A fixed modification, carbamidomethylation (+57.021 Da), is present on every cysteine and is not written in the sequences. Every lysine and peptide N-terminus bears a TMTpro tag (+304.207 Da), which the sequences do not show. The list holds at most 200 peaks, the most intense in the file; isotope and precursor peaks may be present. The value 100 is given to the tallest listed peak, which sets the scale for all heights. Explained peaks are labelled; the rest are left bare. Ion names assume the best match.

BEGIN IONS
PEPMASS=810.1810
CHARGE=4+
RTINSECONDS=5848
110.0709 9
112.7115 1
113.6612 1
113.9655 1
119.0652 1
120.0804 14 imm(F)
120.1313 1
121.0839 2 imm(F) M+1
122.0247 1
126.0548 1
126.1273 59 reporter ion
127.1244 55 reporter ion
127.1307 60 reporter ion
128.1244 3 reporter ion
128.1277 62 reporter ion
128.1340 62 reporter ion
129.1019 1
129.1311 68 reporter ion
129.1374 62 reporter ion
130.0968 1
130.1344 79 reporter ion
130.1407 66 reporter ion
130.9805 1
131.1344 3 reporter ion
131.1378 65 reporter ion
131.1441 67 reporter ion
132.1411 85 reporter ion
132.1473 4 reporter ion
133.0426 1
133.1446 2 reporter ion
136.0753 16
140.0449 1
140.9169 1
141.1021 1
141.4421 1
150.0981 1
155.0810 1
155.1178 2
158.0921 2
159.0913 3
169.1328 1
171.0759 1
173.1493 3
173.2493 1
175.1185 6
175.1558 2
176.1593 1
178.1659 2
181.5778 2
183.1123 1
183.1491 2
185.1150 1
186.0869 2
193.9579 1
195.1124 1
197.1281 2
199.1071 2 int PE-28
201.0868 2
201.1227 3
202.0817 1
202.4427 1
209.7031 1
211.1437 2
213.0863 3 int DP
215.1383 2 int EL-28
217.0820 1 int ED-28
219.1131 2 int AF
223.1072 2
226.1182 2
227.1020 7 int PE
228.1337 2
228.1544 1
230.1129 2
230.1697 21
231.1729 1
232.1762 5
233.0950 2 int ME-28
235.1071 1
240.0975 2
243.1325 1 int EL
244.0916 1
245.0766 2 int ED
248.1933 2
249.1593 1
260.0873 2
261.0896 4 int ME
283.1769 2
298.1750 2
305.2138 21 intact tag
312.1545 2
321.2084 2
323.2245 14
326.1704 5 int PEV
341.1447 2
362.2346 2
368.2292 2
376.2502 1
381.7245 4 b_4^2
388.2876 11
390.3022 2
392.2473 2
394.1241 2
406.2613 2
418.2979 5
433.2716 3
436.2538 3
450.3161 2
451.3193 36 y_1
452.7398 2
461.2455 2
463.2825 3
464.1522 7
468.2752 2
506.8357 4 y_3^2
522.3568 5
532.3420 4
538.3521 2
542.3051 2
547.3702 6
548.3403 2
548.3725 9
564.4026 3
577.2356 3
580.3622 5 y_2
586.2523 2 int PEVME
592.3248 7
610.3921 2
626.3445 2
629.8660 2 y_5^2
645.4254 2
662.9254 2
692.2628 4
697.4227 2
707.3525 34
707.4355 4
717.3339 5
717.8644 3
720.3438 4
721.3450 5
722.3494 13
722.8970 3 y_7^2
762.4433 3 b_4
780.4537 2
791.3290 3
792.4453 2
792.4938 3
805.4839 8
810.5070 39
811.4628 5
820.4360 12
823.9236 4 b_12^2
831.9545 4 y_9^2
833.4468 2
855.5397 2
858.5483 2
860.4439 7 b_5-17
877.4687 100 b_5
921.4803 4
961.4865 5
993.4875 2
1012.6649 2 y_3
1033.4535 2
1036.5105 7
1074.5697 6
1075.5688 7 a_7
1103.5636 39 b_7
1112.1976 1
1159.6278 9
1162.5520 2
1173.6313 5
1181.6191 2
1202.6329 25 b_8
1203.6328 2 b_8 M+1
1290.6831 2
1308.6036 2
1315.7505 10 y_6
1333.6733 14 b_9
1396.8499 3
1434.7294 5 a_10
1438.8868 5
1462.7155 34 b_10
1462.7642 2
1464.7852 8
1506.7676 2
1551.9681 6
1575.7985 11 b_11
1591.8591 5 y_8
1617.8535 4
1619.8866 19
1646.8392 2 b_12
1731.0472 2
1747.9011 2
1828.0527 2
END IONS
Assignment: RATEDPEVMELAFEGMDKEK
Confidence: 99%
Chemical formula: C122[13C]21H232N28[15N]6O45S2
Theoretical neutral mass: 3236.6879 Da
Precursor mass error: +2.2 ppm
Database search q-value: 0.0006
Protein: Nucleolar protein 6 (Nol6, Q8R5K4)
Order taken from the database: R1-E4, P6-E7, M16-D17

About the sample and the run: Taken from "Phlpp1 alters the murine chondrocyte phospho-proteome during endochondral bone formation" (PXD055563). Derived from Mus musculus. Recorded for this sample: material: chondrocytes; extract: total protein (unenriched); fraction: 09. Digest: trypsin. Analysis was carried out on Orbitrap Fusion Lumos.